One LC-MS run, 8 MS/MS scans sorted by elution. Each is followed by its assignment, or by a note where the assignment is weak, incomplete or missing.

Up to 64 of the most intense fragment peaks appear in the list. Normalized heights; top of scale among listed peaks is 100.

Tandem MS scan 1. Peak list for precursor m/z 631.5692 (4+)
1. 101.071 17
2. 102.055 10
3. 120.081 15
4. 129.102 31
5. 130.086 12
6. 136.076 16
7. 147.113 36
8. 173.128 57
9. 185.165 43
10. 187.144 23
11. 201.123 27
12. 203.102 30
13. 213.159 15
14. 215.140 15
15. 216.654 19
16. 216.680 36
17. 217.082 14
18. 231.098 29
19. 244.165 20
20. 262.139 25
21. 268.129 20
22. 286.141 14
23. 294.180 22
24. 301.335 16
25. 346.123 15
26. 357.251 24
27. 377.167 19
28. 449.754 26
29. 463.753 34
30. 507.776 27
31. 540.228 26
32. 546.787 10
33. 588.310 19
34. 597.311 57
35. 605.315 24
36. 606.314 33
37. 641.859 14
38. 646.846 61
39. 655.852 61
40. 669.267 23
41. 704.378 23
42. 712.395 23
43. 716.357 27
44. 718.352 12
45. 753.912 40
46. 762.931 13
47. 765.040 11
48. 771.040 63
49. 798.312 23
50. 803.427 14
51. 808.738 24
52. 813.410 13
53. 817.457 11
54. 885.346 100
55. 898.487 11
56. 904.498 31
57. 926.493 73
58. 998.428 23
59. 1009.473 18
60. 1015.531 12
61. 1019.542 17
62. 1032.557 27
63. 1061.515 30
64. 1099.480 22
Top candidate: VHARDHPIPSTVITISEEYDDK with an M+1 precursor 99%
Chemical formula: C110H172N30O38
Calculated mass: 2521.2449 Da
Intensity explained: 62%
Neutral mass: 2522.248 Da (M+1 peak)
Peak identities:
1. 101.071 17 ?
2. 102.055 10 immonium E
3. 120.081 15 ?
4. 129.102 31 y1-H2O
5. 130.086 12 y1-NH3
6. 136.076 16 immonium Y
7. 147.113 36 y1
8. 173.128 57 internal-TV-CO
9. 185.165 43 internal-VI-CO
10. 187.144 23 internal-IT-CO
11. 201.123 27 internal-TV
12. 203.102 30 ?
13. 213.159 15 internal-VI
14. 215.140 15 internal-IT
15. 216.654 19 ?
16. 216.680 36 ?
17. 217.082 14 internal-SE
18. 231.098 29 ?
19. 244.165 20 ?
20. 262.139 25 y2
21. 268.129 20 internal-PST-H2O
22. 286.141 14 internal-PST
23. 294.180 22 ?
24. 301.335 16 ?
25. 346.123 15 internal-SEE
26. 357.251 24 ?
27. 377.167 19 y3
28. 449.754 26 ?
29. 463.753 34 b8++
30. 507.776 27 ?
31. 540.228 26 y4
32. 546.787 10 b10-H2O++
33. 588.310 19 ?
34. 597.311 57 b11-H2O++
35. 605.315 24 ?
36. 606.314 33 b11++
37. 641.859 14 ?
38. 646.846 61 b12-H2O++
39. 655.852 61 b12++
40. 669.267 23 y5
41. 704.378 23 ?
42. 712.395 23 b13++
43. 716.357 27 b6
44. 718.352 12 ?
45. 753.912 40 b14-H2O++
46. 762.931 13 ?
47. 765.040 11 ?
48. 771.040 63 ?
49. 798.312 23 y6
50. 803.427 14 ?
51. 808.738 24 ?
52. 813.410 13 b7
53. 817.457 11 ?
54. 885.346 100 y7
55. 898.487 11 ?
56. 904.498 31 ?
57. 926.493 73 b8
58. 998.428 23 y8
59. 1009.473 18 ?
60. 1015.531 12 ?
61. 1019.542 17 ?
62. 1032.557 27 ?
63. 1061.515 30 ?
64. 1099.480 22 y9

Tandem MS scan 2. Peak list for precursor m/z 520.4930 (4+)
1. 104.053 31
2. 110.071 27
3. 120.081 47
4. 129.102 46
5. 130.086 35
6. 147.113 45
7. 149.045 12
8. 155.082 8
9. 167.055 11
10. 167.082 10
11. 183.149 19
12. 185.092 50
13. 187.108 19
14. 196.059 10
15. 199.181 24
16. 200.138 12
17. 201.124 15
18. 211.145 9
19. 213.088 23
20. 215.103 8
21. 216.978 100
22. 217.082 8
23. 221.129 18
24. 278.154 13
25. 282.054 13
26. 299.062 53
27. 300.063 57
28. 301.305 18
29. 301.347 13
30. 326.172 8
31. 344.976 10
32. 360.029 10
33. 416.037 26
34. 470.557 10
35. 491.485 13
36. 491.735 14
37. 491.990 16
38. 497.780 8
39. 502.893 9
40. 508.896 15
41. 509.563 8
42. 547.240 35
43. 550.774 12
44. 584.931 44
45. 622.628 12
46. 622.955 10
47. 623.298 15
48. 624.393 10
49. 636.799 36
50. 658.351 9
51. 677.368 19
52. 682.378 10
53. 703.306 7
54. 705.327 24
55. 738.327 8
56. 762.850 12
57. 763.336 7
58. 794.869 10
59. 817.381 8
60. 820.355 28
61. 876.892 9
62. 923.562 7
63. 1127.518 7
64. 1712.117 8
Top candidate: DPLLDDHGDFIRMCTAMK with an M+1 precursor 99%
Chemical formula: C88H140N24O28S3
Calculated mass: 2076.9431 Da
Intensity explained: 51%
Neutral mass: 2077.943 Da (M+1 peak)
Peak identities:
1. 104.053 31 immonium M
2. 110.071 27 immonium H
3. 120.081 47 immonium F
4. 129.102 46 y1-H2O
5. 130.086 35 y1-NH3
6. 147.113 45 y1
7. 149.045 12 ?
8. 155.082 8 ?
9. 167.055 11 ?
10. 167.082 10 ?
11. 183.149 19 internal-PL-CO
12. 185.092 50 a2
13. 187.108 19 ?
14. 196.059 10 ?
15. 199.181 24 ?
16. 200.138 12 ?
17. 201.124 15 ?
18. 211.145 9 internal-PL
19. 213.088 23 b2
20. 215.103 8 ?
21. 216.978 100 ?
22. 217.082 8 ?
23. 221.129 18 ?
24. 278.154 13 y2
25. 282.054 13 ?
26. 299.062 53 ?
27. 300.063 57 ?
28. 301.305 18 ?
29. 301.347 13 ?
30. 326.172 8 b3
31. 344.976 10 ?
32. 360.029 10 ?
33. 416.037 26 ?
34. 470.557 10 y12+++
35. 491.485 13 y17++++
36. 491.735 14 y17++++ isotope
37. 491.990 16 y17++++ 2nd isotope
38. 497.780 8 ?
39. 502.893 9 ?
40. 508.896 15 y13+++
41. 509.563 8 ?
42. 547.240 35 y14+++
43. 550.774 12 y9++
44. 584.931 44 y15+++
45. 622.628 12 y16+++
46. 622.955 10 ?
47. 623.298 15 ?
48. 624.393 10 ?
49. 636.799 36 y11++
50. 658.351 9 ?
51. 677.368 19 ?
52. 682.378 10 ?
53. 703.306 7 ?
54. 705.327 24 y12++
55. 738.327 8 ?
56. 762.850 12 y13++
57. 763.336 7 ?
58. 794.869 10 ?
59. 817.381 8 ?
60. 820.355 28 y14++
61. 876.892 9 y15++
62. 923.562 7 ?
63. 1127.518 7 ?
64. 1712.117 8 ?

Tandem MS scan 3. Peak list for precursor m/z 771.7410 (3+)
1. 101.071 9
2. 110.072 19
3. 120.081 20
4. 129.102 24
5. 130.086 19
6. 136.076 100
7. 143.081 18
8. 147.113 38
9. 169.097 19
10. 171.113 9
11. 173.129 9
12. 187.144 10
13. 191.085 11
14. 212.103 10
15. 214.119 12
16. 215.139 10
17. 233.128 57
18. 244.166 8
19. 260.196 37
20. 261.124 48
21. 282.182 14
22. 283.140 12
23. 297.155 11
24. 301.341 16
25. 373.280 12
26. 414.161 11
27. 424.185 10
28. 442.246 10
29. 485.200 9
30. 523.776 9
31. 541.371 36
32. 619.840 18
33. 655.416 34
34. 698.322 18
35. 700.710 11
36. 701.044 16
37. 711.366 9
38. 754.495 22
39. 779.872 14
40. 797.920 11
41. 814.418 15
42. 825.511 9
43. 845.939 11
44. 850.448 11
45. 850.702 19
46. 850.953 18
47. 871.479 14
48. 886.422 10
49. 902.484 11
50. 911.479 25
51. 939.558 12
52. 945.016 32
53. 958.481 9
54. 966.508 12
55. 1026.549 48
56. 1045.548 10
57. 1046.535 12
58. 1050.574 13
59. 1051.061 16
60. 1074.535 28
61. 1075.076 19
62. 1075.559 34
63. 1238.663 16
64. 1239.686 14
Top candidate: YPYFFRTVPSDNAVNPAILK with an M+1 precursor 99%
Chemical formula: C110H162N26O29
Calculated mass: 2311.2001 Da
Intensity explained: 63%
Neutral mass: 2312.201 Da (M+1 peak)
Peak identities:
1. 101.071 9 ?
2. 110.072 19 ?
3. 120.081 20 immonium F
4. 129.102 24 y1-H2O
5. 130.086 19 y1-NH3
6. 136.076 100 immonium Y
7. 143.081 18 ?
8. 147.113 38 y1
9. 169.097 19 internal-PA
10. 171.113 9 internal-AV
11. 173.129 9 ?
12. 187.144 10 y3++
13. 191.085 11 ?
14. 212.103 10 internal-NP
15. 214.119 12 internal-VN
16. 215.139 10 ?
17. 233.128 57 a2
18. 244.166 8 ?
19. 260.196 37 y2
20. 261.124 48 b2
21. 282.182 14 internal-PAI
22. 283.140 12 internal-NPA
23. 297.155 11 ?
24. 301.341 16 ?
25. 373.280 12 y3
26. 414.161 11 internal-PSDN
27. 424.185 10 b3
28. 442.246 10 ?
29. 485.200 9 internal-PSDNA
30. 523.776 9 ?
31. 541.371 36 y5
32. 619.840 18 y12++
33. 655.416 34 y6
34. 698.322 18 ?
35. 700.710 11 ?
36. 701.044 16 ?
37. 711.366 9 ?
38. 754.495 22 ?
39. 779.872 14 b13++
40. 797.920 11 ?
41. 814.418 15 ?
42. 825.511 9 y8
43. 845.939 11 ?
44. 850.448 11 ?
45. 850.702 19 ?
46. 850.953 18 ?
47. 871.479 14 y16++
48. 886.422 10 b15++
49. 902.484 11 ?
50. 911.479 25 ?
51. 939.558 12 y9
52. 945.016 32 y17++
53. 958.481 9 ?
54. 966.508 12 ?
55. 1026.549 48 y18++
56. 1045.548 10 ?
57. 1046.535 12 ?
58. 1050.574 13 ?
59. 1051.061 16 ?
60. 1074.535 28 b8
61. 1075.076 19 y19++
62. 1075.559 34 ?
63. 1238.663 16 y12
64. 1239.686 14 ?

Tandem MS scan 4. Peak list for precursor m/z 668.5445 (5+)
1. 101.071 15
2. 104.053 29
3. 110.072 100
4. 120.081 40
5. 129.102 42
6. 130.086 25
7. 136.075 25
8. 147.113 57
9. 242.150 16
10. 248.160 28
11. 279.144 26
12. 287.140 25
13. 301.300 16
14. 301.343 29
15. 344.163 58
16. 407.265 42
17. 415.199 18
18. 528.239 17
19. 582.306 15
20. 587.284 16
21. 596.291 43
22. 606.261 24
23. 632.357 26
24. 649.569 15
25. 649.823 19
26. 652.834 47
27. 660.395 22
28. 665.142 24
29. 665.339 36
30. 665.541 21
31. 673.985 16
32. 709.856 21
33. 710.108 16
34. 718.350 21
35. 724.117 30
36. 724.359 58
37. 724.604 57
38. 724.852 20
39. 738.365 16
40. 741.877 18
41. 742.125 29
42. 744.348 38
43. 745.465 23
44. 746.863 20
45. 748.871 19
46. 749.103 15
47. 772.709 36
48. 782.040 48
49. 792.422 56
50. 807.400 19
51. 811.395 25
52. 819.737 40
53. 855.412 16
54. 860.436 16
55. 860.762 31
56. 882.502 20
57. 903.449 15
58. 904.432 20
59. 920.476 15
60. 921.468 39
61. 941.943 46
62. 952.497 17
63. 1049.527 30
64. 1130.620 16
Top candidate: Q(deam)RRDFLSEASIMGQFDHPNIIHLEGVVTK 35%
Neutral mass: 3337.686 Da
Peak identities:
1. 101.071 15 immonium Q
2. 104.053 29 immonium M
3. 110.072 100 immonium H
4. 120.081 40 immonium F
5. 129.102 42 y1-H2O
6. 130.086 25 y1-NH3
7. 136.075 25 ?
8. 147.113 57 y1
9. 242.150 16 ?
10. 248.160 28 y2
11. 279.144 26 b4++
12. 287.140 25 ?
13. 301.300 16 ?
14. 301.343 29 ?
15. 344.163 58 b5-NH3++
16. 407.265 42 ?
17. 415.199 18 ?
18. 528.239 17 ?
19. 582.306 15 ?
20. 587.284 16 b10-H2O++
21. 596.291 43 b10++
22. 606.261 24 ?
23. 632.357 26 y6
24. 649.569 15 ?
25. 649.823 19 ?
26. 652.834 47 b11++
27. 660.395 22 y12++
28. 665.142 24 prec-NH3^5
29. 665.339 36 prec-NH3^5 isotope
30. 665.541 21 prec-NH3^5 2nd isotope
31. 673.985 16 b17+++
32. 709.856 21 ?
33. 710.108 16 ?
34. 718.350 21 b12++
35. 724.117 30 ?
36. 724.359 58 ?
37. 724.604 57 ?
38. 724.852 20 ?
39. 738.365 16 ?
40. 741.877 18 ?
41. 742.125 29 ?
42. 744.348 38 b19+++
43. 745.465 23 ?
44. 746.863 20 b13++
45. 748.871 19 ?
46. 749.103 15 ?
47. 772.709 36 ?
48. 782.040 48 b20+++
49. 792.422 56 ?
50. 807.400 19 ?
51. 811.395 25 ?
52. 819.737 40 b21+++
53. 855.412 16 ?
54. 860.436 16 ?
55. 860.762 31 ?
56. 882.502 20 y8
57. 903.449 15 ?
58. 904.432 20 ?
59. 920.476 15 ?
60. 921.468 39 ?
61. 941.943 46 b16++
62. 952.497 17 y17++
63. 1049.527 30 ?
64. 1130.620 16 ?

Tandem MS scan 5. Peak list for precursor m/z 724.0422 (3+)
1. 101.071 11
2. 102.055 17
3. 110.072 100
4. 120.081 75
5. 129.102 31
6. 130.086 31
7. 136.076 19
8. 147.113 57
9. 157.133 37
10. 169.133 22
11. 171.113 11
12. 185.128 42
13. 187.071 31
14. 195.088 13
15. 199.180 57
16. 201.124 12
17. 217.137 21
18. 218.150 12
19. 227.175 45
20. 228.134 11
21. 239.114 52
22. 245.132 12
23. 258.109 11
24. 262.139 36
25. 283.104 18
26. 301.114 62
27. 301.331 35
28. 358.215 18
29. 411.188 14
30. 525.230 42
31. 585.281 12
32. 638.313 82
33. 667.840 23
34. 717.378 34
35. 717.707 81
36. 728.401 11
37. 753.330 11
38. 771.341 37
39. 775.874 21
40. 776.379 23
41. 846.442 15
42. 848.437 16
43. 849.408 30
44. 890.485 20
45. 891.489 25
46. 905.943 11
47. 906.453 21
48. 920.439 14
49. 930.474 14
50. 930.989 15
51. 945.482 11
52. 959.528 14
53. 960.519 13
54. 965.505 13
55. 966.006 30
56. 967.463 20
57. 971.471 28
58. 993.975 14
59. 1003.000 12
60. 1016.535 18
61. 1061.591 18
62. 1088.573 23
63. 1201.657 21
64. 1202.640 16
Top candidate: HTAFQEGPVLELERWIDK with an M+2 precursor 99%
Chemical formula: C99H150N26O29
Calculated mass: 2167.1062 Da
Intensity explained: 43%
Neutral mass: 2169.105 Da (M+2 peak)
Peak identities:
1. 101.071 11 immonium Q
2. 102.055 17 immonium E
3. 110.072 100 immonium H
4. 120.081 75 immonium F
5. 129.102 31 y1-H2O
6. 130.086 31 y1-NH3
7. 136.076 19 ?
8. 147.113 57 y1
9. 157.133 37 ?
10. 169.133 22 ?
11. 171.113 11 ?
12. 185.128 42 ?
13. 187.071 31 ?
14. 195.088 13 ?
15. 199.180 57 ?
16. 201.124 12 ?
17. 217.137 21 ?
18. 218.150 12 ?
19. 227.175 45 ?
20. 228.134 11 ?
21. 239.114 52 b2
22. 245.132 12 ?
23. 258.109 11 ?
24. 262.139 36 y2
25. 283.104 18 ?
26. 301.114 62 ?
27. 301.331 35 ?
28. 358.215 18 ?
29. 411.188 14 ?
30. 525.230 42 ?
31. 585.281 12 b5
32. 638.313 82 ?
33. 667.840 23 ?
34. 717.378 34 prec-H2O+++
35. 717.707 81 prec-NH3+++
36. 728.401 11 ?
37. 753.330 11 b7-H2O
38. 771.341 37 b7
39. 775.874 21 ?
40. 776.379 23 ?
41. 846.442 15 y6
42. 848.437 16 ?
43. 849.408 30 ?
44. 890.485 20 ?
45. 891.489 25 ?
46. 905.943 11 ?
47. 906.453 21 ?
48. 920.439 14 ?
49. 930.474 14 ?
50. 930.989 15 ?
51. 945.482 11 b16-NH3++
52. 959.528 14 y7
53. 960.519 13 ?
54. 965.505 13 y16++
55. 966.006 30 y16++ isotope
56. 967.463 20 b9
57. 971.471 28 ?
58. 993.975 14 ?
59. 1003.000 12 b17-NH3++
60. 1016.535 18 ?
61. 1061.591 18 ?
62. 1088.573 23 y8
63. 1201.657 21 y9
64. 1202.640 16 ?

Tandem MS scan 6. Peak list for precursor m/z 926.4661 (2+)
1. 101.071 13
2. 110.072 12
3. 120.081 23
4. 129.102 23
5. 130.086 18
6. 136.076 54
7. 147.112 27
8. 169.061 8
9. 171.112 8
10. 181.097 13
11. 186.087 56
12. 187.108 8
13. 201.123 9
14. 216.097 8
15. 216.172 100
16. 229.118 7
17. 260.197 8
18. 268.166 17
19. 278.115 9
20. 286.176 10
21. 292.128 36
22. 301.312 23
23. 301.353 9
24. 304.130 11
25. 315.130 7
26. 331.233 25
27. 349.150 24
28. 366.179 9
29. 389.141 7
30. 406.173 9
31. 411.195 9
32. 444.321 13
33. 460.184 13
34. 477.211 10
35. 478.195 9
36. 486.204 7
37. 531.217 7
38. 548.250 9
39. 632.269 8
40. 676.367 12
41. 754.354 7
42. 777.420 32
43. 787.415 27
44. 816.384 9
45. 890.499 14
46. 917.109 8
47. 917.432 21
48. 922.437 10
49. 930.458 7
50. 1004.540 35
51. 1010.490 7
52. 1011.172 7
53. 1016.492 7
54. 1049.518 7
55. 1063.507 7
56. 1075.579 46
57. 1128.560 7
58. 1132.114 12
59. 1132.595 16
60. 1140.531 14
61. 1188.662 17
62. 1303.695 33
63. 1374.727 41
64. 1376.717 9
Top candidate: ANYQADLANITCEIAIK with an M+1 precursor 90%
Chemical formula: C80H131N21O27S
Calculated mass: 1849.9244 Da
Intensity explained: 57%
Neutral mass: 1850.918 Da (M+1 peak)
Peak identities:
1. 101.071 13 immonium Q
2. 110.072 12 ?
3. 120.081 23 ?
4. 129.102 23 y1-H2O
5. 130.086 18 y1-NH3
6. 136.076 54 immonium Y
7. 147.112 27 y1
8. 169.061 8 b2-NH3
9. 171.112 8 ?
10. 181.097 13 ?
11. 186.087 56 b2
12. 187.108 8 ?
13. 201.123 9 internal-DL-CO
14. 216.097 8 ?
15. 216.172 100 ?
16. 229.118 7 internal-DL
17. 260.197 8 y2
18. 268.166 17 ?
19. 278.115 9 internal-NY
20. 286.176 10 ?
21. 292.128 36 internal-YQ
22. 301.312 23 ?
23. 301.353 9 ?
24. 304.130 11 ?
25. 315.130 7 internal-QAD
26. 331.233 25 y3
27. 349.150 24 b3
28. 366.179 9 ?
29. 389.141 7 ?
30. 406.173 9 internal-NYQ
31. 411.195 9 ?
32. 444.321 13 y4
33. 460.184 13 b4-NH3
34. 477.211 10 b4
35. 478.195 9 internal-YQAD
36. 486.204 7 ?
37. 531.217 7 b5-NH3
38. 548.250 9 b5
39. 632.269 8 ?
40. 676.367 12 y6
41. 754.354 7 ?
42. 777.420 32 y7
43. 787.415 27 ?
44. 816.384 9 ?
45. 890.499 14 y8
46. 917.109 8 ?
47. 917.432 21 ?
48. 922.437 10 ?
49. 930.458 7 ?
50. 1004.540 35 y9
51. 1010.490 7 ?
52. 1011.172 7 ?
53. 1016.492 7 ?
54. 1049.518 7 ?
55. 1063.507 7 ?
56. 1075.579 46 y10
57. 1128.560 7 ?
58. 1132.114 12 ?
59. 1132.595 16 ?
60. 1140.531 14 ?
61. 1188.662 17 y11
62. 1303.695 33 y12
63. 1374.727 41 y13
64. 1376.717 9 ?

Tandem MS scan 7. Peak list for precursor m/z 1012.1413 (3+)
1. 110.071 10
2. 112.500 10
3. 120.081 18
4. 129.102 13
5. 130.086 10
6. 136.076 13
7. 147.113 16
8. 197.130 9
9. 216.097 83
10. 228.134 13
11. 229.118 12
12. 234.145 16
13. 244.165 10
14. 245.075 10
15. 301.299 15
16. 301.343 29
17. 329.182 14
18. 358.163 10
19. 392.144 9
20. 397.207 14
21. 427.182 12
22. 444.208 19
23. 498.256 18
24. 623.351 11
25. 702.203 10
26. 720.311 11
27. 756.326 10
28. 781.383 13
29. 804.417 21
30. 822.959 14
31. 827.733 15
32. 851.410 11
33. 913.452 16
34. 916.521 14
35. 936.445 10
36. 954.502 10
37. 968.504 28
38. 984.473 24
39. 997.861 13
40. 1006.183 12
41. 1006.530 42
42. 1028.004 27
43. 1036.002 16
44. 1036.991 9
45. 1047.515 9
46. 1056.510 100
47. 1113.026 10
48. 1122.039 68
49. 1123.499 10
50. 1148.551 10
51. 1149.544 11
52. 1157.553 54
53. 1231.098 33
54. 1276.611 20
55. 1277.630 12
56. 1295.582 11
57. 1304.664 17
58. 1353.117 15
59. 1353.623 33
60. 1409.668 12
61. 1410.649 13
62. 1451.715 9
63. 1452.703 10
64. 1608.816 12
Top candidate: TNLDEFAMGSGSTDGVFGPVRNPWTYSK with an M+1 precursor 99%
Chemical formula: C134H197N35O44S
Calculated mass: 3032.3974 Da
Intensity explained: 66%
Neutral mass: 3033.402 Da (M+1 peak)
Peak identities:
1. 110.071 10 ?
2. 112.500 10 ?
3. 120.081 18 immonium F
4. 129.102 13 y1-H2O
5. 130.086 10 y1-NH3
6. 136.076 13 immonium Y
7. 147.113 16 y1
8. 197.130 9 internal-PV
9. 216.097 83 b2
10. 228.134 13 internal-NL
11. 229.118 12 internal-LD
12. 234.145 16 y2
13. 244.165 10 ?
14. 245.075 10 internal-DE
15. 301.299 15 ?
16. 301.343 29 ?
17. 329.182 14 b3
18. 358.163 10 internal-LDE
19. 392.144 9 internal-DEF
20. 397.207 14 y3
21. 427.182 12 b4-NH3
22. 444.208 19 b4
23. 498.256 18 y4
24. 623.351 11 ?
25. 702.203 10 ?
26. 720.311 11 b6
27. 756.326 10 ?
28. 781.383 13 y6
29. 804.417 21 y14++
30. 822.959 14 ?
31. 827.733 15 ?
32. 851.410 11 ?
33. 913.452 16 ?
34. 916.521 14 ?
35. 936.445 10 ?
36. 954.502 10 ?
37. 968.504 28 ?
38. 984.473 24 y18++
39. 997.861 13 ?
40. 1006.183 12 ?
41. 1006.530 42 ?
42. 1028.004 27 y19++
43. 1036.002 16 ?
44. 1036.991 9 ?
45. 1047.515 9 y20-H2O++
46. 1056.510 100 y20++
47. 1113.026 10 y21-H2O++
48. 1122.039 68 y21++
49. 1123.499 10 ?
50. 1148.551 10 y22-H2O++
51. 1149.544 11 ?
52. 1157.553 54 y22++
53. 1231.098 33 y23++
54. 1276.611 20 ?
55. 1277.630 12 ?
56. 1295.582 11 y24++
57. 1304.664 17 y11
58. 1353.117 15 y25++
59. 1353.623 33 y25++ isotope
60. 1409.668 12 y26++
61. 1410.649 13 ?
62. 1451.715 9 y12
63. 1452.703 10 ?
64. 1608.816 12 ?

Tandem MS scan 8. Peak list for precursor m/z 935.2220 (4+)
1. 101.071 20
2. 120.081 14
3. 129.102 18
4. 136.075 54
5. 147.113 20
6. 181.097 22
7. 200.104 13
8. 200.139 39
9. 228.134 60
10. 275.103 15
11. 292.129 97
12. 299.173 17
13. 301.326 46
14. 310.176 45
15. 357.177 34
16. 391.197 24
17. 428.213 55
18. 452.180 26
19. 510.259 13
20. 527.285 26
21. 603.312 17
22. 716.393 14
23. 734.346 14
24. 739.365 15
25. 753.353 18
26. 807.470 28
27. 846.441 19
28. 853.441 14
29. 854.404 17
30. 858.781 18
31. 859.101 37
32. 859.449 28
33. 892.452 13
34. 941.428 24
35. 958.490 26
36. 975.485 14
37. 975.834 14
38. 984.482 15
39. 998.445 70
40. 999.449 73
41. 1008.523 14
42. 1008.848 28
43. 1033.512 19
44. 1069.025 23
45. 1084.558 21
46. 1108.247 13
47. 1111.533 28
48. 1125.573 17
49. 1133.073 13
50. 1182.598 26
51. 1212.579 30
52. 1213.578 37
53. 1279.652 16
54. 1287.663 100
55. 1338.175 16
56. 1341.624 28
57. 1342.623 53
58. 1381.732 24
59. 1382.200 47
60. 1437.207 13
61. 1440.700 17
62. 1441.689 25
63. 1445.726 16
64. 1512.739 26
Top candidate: YQVSAQGIQSTPLNLAVNWRCEPASTDLRIDYK with an M+1 precursor 85%
Chemical formula: C164H258N46O52S
Calculated mass: 3735.8679 Da
Intensity explained: 37%
Neutral mass: 3736.859 Da (M+1 peak)
Peak identities:
1. 101.071 20 immonium Q
2. 120.081 14 ?
3. 129.102 18 y1-H2O
4. 136.075 54 immonium Y
5. 147.113 20 y1
6. 181.097 22 ?
7. 200.104 13 ?
8. 200.139 39 ?
9. 228.134 60 ?
10. 275.103 15 b2-NH3
11. 292.129 97 b2
12. 299.173 17 internal-QGI
13. 301.326 46 ?
14. 310.176 45 y2
15. 357.177 34 internal-PAST
16. 391.197 24 b3
17. 428.213 55 ?
18. 452.180 26 ?
19. 510.259 13 ?
20. 527.285 26 ?
21. 603.312 17 ?
22. 716.393 14 ?
23. 734.346 14 b7
24. 739.365 15 ?
25. 753.353 18 ?
26. 807.470 28 y6
27. 846.441 19 ?
28. 853.441 14 ?
29. 854.404 17 ?
30. 858.781 18 y22+++
31. 859.101 37 ?
32. 859.449 28 ?
33. 892.452 13 y23+++
34. 941.428 24 ?
35. 958.490 26 ?
36. 975.485 14 b9
37. 975.834 14 ?
38. 984.482 15 ?
39. 998.445 70 ?
40. 999.449 73 ?
41. 1008.523 14 ?
42. 1008.848 28 ?
43. 1033.512 19 y17++
44. 1069.025 23 y18++
45. 1084.558 21 ?
46. 1108.247 13 ?
47. 1111.533 28 ?
48. 1125.573 17 y19++
49. 1133.073 13 ?
50. 1182.598 26 y20++
51. 1212.579 30 ?
52. 1213.578 37 ?
53. 1279.652 16 ?
54. 1287.663 100 y22++
55. 1338.175 16 y23++
56. 1341.624 28 ?
57. 1342.623 53 ?
58. 1381.732 24 ?
59. 1382.200 47 ?
60. 1437.207 13 y25-NH3++
61. 1440.700 17 ?
62. 1441.689 25 ?
63. 1445.726 16 y25++
64. 1512.739 26 ?

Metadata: Derived from Mus musculus. Brain regions lysed in SDS; MED FASP digestion with LysC then trypsin without cysteine alkylation; LC-MS/MS on Q Exactive HF; MaxQuant analysis with total protein approach quantification. Conditions of this sample: strain: C57BL/10J; extract: SDS lysate, MED FASP LysC and trypsin digest. The peptides result from digestion with trypsin. The peptide ions were fragmented by HCD; the mass spectrometer was Q Exactive HF.